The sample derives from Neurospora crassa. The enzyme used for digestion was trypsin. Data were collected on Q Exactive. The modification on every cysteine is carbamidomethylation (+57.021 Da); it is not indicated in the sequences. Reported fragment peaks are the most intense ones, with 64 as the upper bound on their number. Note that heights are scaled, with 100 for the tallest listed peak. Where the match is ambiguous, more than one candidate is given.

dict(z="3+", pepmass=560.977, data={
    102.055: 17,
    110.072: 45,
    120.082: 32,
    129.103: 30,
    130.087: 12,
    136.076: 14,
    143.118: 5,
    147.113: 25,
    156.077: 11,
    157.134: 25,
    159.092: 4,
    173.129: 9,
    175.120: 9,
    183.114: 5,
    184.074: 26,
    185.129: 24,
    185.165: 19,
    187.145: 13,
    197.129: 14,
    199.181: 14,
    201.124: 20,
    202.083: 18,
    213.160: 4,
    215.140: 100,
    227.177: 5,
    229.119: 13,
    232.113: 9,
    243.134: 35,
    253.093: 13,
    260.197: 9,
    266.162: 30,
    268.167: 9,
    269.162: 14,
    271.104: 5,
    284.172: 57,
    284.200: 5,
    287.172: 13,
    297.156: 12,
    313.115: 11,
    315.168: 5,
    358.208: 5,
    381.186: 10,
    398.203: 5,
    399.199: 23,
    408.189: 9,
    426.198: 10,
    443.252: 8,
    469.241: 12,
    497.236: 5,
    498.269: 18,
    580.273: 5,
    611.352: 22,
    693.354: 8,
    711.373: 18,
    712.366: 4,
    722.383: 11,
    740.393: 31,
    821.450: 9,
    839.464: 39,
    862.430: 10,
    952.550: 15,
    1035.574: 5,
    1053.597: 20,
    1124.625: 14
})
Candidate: LEGGSLATIVEIVDHK (0.99)
Formula: C74H125N19O25; Calculated monoisotopic mass: 1679.9094 Da; Matched intensity: 74%; Bond coverage: 11 of 15; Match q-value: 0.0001; Source protein: Ribosomal protein L14 (NCU00634, Q7SI18); Residues: 22-37; Protein's organism: Neurospora crassa; Measured neutral mass: 1679.909 Da; Stretches of unproven order: L1-E2, G3-L6
Fragment ions: 147.113 [y1 +K], 284.172 [y2 +H], 399.199 [y3 +D], 498.269 [y4 +V], 611.352 [y5 +I], 740.393 [y6 +E], 839.464 [y7 +V], 952.550 [y8 +I], 1053.597 [y9 +T], 1124.625 [y10 +A], 243.134 [b2 +LE], 129.103 [y1-H2O], 130.087 [y1-NH3], 266.162 [y2-H2O], 381.186 [y3-H2O], 722.383 [y6-H2O], 821.450 [y7-H2O], 426.198 [b5-H2O], 711.373 [b8-H2O], 215.140 [a2], 157.134 [int(LA-CO)], 173.129 [int(SL-CO)], 183.114 [int(SL-H2O)], 184.074 [int(GGS-H2O)], 185.129 [int(LA)], 185.165 [int(IV-CO)], 201.124 [int(SL)], 202.083 [int(GGS)], 213.160 [int(IV)], 229.119 [int(VE)], 253.093 [int(DH)], 315.168 [int(GGSL)], 443.252 [int(TIVE)], 102.055 [imm(E)], 110.072 [imm(H)]